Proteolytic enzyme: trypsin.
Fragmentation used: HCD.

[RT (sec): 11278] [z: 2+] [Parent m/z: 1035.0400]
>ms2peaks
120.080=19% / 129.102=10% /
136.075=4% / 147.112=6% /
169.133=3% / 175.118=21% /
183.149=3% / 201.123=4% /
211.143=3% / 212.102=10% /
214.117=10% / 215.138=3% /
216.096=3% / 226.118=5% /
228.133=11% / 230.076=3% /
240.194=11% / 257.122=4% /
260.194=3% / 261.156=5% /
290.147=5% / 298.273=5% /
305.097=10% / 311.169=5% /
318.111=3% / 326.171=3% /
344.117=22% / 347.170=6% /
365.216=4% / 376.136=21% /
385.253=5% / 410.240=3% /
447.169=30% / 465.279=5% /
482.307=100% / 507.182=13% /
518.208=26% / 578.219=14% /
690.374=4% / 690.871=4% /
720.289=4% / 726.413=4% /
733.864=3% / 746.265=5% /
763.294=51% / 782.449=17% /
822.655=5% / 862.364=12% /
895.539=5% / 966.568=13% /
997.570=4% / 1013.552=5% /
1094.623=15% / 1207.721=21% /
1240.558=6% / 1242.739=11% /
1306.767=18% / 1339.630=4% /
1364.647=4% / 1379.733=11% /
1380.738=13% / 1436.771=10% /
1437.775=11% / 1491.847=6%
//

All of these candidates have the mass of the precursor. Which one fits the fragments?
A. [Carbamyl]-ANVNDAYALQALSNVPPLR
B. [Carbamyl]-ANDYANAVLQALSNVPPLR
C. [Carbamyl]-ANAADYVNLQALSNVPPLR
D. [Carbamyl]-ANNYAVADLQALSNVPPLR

B, [Carbamyl]-ANDYANAVLQALSNVPPLR.

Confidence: confident
Matched peaks: [(136.075, "imm Y"), (175.118, "y1"), (183.149, "int. PL-CO"), (201.123, "int. LS"), (211.143, "int. PL"), (214.117, "int. NV"), (230.076, "int. ND"), (257.122, "int. ANA"), (311.169, "int. NVP"), (344.117, "b3"), (385.253, "y3"), (465.279, "y4-NH3"), (482.307, "y4"), (507.182, "b4"), (578.219, "b5"), (746.265, "b7-NH3"), (763.294, "b7"), (782.449, "y7"), (862.364, "b8"), (895.539, "y8"), (966.568, "y9"), (1094.623, "y10"), (1207.721, "y11"), (1306.767, "y12"), (1491.847, "y14")]